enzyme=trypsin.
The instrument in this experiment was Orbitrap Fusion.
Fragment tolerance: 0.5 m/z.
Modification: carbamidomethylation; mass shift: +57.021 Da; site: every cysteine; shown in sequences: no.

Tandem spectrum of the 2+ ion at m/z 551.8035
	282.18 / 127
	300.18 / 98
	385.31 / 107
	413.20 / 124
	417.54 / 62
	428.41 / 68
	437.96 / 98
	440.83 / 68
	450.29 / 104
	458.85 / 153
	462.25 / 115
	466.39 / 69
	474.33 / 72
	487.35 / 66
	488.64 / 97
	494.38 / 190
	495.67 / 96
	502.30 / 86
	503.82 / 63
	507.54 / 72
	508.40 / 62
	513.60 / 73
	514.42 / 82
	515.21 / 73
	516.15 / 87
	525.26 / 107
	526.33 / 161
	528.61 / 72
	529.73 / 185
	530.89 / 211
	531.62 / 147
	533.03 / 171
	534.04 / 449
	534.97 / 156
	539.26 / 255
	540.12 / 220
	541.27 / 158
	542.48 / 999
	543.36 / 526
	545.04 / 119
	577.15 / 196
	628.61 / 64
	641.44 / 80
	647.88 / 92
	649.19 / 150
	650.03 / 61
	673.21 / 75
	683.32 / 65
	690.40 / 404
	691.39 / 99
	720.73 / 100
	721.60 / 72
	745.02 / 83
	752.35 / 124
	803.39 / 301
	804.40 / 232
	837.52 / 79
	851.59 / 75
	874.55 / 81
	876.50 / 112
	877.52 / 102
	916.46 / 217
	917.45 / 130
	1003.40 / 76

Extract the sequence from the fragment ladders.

The precursor appears at m/z 551.8035 with charge 2+; its neutral mass is 1101.592 Da.

y series, C-terminal end first, starting from the mass of water plus a proton (19.018):
y 462.25: +443.23 = an open gap
y 577.15: +114.90 = D
y 690.40: +113.25 = L/I
y 803.39: +112.99 = L/I
y 916.46: +113.07 = L/I
y 1003.40: +86.94 = S
The gap from the last y ion to the whole peptide (MH+) is 99.20, which corresponds to V

Here is the b series, read from the N-terminus and starting from a proton (1.007):
b 300.18: +299.17 = perhaps L/I + W (order unknown)
b 413.20: +113.02 = L/I
b 526.33: +113.13 = L/I
b 641.44: +115.11 = D
Step from the final b ion to the whole peptide (MH+ - H2O): 443.15 = an open gap

Reading, N- to C-terminus: VSLLLD<gap 443.23> (unresolved stretches are given as masses). L stands for leucine or isoleucine, which have the same mass.

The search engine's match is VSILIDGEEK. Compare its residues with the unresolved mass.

443.23 = GEEK (calculated 443.202)
Its calculated mass is 1101.592 Da, and the precursor gives 1101.592.

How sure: secure
Annotation: b3-H2O (282.18), b3 (300.18), a4 (385.31), b4 (413.20), y8++ (458.85), y4 (462.25), y9++ (502.30), b5 (526.33), p-H2O++ (542.48), y5 (577.15), b6 (641.44), y6-NH3 (673.21), y6 (690.40), y6 isotope (691.39), y7 (803.39), y8 (916.46), y8 isotope (917.45), y9 (1003.40)